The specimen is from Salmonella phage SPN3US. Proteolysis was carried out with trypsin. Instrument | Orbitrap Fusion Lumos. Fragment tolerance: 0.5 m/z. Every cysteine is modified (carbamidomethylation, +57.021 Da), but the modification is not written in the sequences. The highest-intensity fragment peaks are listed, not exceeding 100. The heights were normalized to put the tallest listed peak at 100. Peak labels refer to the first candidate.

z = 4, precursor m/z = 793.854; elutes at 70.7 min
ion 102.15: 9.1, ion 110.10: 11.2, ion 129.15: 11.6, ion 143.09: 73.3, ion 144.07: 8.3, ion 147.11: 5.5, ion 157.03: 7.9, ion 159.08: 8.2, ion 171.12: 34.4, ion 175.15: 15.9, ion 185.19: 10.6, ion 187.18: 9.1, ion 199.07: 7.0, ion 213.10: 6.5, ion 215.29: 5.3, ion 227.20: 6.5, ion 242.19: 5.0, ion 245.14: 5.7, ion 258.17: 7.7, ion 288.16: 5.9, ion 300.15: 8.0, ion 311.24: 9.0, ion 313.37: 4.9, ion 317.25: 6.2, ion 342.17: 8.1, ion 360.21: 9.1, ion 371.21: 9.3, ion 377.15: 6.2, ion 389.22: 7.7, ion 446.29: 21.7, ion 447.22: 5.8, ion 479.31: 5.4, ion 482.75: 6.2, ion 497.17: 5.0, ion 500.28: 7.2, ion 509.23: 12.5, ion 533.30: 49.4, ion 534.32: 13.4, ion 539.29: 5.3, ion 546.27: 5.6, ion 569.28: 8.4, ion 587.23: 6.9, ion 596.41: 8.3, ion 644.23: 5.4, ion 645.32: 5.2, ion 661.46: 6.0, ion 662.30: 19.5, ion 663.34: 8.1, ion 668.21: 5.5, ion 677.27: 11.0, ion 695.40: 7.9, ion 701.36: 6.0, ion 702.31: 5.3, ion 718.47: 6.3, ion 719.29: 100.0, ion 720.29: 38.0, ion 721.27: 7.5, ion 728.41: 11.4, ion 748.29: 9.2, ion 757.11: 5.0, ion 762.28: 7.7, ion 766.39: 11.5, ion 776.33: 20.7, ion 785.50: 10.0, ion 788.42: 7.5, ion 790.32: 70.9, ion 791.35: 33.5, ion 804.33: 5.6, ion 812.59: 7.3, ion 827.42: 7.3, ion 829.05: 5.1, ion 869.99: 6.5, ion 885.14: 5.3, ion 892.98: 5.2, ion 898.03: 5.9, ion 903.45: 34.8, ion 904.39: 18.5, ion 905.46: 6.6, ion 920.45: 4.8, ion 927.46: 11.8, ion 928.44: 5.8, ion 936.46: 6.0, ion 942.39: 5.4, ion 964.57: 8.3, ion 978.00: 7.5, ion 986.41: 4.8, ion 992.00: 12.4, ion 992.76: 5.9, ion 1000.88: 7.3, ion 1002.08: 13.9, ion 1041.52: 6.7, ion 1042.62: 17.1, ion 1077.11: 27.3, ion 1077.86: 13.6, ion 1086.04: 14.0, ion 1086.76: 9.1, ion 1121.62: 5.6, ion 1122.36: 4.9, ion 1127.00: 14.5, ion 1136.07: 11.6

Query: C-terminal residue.
Arginine [R].

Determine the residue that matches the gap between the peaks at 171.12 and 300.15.
The difference is 129.03, which corresponds to glutamate (E), residue mass 129.04.

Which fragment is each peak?
y1 +R at 175.15, y2 +I at 288.16, y3 +T at 389.22, y4 +G at 446.29, y5 +S at 533.30, y6 +E at 662.30, y7 +G at 719.29, y7²⁺ at 360.21, y8 +A at 790.32, y9 +L at 903.45, b2 +GL at 171.12, b3 +E at 300.15, b16²⁺ at 898.03, b17²⁺ +C at 978.00, b18²⁺ +E at 1042.62, b19²⁺ +S at 1086.04, y1-H2O at 157.03, y3-H2O at 371.21, y7-H2O at 701.36, b19-H2O²⁺ at 1077.11, a2 at 143.09, imm(H) at 110.10, y4 iso1 at 447.22, y5 iso1 at 534.32, y6 iso1 at 663.34, y7 iso1 at 720.29, y8 iso1 at 791.35, y9 iso1 at 904.39

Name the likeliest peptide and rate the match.
GLEDDEGSECHAFHPLCESVLAGESGTIR
Reliability: confident, 99%
Lower-ranked matches: nothing close